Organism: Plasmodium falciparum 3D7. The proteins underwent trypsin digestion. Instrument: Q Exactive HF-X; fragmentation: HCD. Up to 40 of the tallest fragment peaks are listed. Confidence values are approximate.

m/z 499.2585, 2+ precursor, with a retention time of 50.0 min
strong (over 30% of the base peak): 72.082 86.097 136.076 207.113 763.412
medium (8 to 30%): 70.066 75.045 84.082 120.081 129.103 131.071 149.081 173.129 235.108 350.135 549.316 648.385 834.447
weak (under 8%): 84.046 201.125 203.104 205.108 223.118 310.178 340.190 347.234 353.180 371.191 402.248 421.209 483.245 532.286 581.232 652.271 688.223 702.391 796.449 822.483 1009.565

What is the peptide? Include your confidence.
YADVFQVR
Reliability: very high

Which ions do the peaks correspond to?
immonium V 72.08
immonium Q-NH3 84.05
immonium F 120.08
immonium Y 136.08
a2 207.11
b2 235.11
b3 350.14
y3 402.25
y4-NH3 532.29
y4 549.32
y5 648.39
y6 763.41
y7 834.45